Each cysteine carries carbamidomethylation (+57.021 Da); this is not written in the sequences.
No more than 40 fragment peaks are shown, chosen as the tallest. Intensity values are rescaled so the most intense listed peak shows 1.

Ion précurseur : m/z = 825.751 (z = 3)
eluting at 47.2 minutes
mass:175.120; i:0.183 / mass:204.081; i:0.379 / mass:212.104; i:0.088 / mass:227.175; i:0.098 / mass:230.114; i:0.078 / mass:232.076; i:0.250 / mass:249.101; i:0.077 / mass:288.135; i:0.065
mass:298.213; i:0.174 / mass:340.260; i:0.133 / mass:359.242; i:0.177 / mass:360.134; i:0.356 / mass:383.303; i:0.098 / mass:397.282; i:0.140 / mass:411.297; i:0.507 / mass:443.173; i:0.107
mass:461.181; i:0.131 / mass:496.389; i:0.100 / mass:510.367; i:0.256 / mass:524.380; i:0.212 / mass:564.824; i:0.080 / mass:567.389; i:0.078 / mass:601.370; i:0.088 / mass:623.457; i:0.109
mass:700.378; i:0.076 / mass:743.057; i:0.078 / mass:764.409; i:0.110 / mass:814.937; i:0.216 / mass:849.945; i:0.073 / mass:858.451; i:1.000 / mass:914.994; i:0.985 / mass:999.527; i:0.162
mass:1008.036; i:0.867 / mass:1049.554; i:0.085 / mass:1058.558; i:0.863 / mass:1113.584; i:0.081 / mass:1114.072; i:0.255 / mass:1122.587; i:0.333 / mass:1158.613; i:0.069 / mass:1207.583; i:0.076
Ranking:
1. CAQTWLSTQAAELERELEALR, 99%
Modified residues: only the fixed ones
Chemical formula: C105H171N31O36S
Cleavages seen: 12 of 20
Measured neutral mass: 2474.231 Da
Residues whose order the peaks leave open: C1-A2, A10-E12, L13-E16, L17-E18, A19-L20
Marked peaks:
mass:175.120; i:0.183; id:y1 / mass:204.081; i:0.379; id:a2 / mass:212.104; i:0.088; id:int(QT-H2O) / mass:227.175; i:0.098; id:n/a / mass:230.114; i:0.078; id:int(QT) / mass:232.076; i:0.250; id:b2 / mass:249.101; i:0.077; id:n/a / mass:288.135; i:0.065; id:int(TW)
mass:298.213; i:0.174; id:n/a / mass:340.260; i:0.133; id:n/a / mass:359.242; i:0.177; id:y3 / mass:360.134; i:0.356; id:b3 / mass:383.303; i:0.098; id:n/a / mass:397.282; i:0.140; id:n/a / mass:411.297; i:0.507; id:n/a / mass:443.173; i:0.107; id:b4-H2O
mass:461.181; i:0.131; id:b4 / mass:496.389; i:0.100; id:n/a / mass:510.367; i:0.256; id:n/a / mass:524.380; i:0.212; id:n/a / mass:564.824; i:0.080; id:y9^2 / mass:567.389; i:0.078; id:n/a / mass:601.370; i:0.088; id:y5 / mass:623.457; i:0.109; id:n/a
mass:700.378; i:0.076; id:y12^2 / mass:743.057; i:0.078; id:n/a / mass:764.409; i:0.110; id:y13^2 / mass:814.937; i:0.216; id:y14^2 / mass:849.945; i:0.073; id:y15-NH3^2 / mass:858.451; i:1.000; id:y15^2 / mass:914.994; i:0.985; id:y16^2 / mass:999.527; i:0.162; id:y17-NH3^2
mass:1008.036; i:0.867; id:y17^2 / mass:1049.554; i:0.085; id:y18-H2O^2 / mass:1058.558; i:0.863; id:y18^2 / mass:1113.584; i:0.081; id:y19-H2O^2 / mass:1114.072; i:0.255; id:y19-NH3^2 / mass:1122.587; i:0.333; id:y19^2 / mass:1158.613; i:0.069; id:n/a / mass:1207.583; i:0.076; id:n/a

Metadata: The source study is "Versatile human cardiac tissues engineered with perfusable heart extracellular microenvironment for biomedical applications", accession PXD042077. This one is from Sus scrofa domesticus. Conditions of this sample: material: decellularized heart extracellular matrix hydrogel. Proteins were digested with trypsin. The spectra come from Q Exactive HF, and fragmentation was by HCD.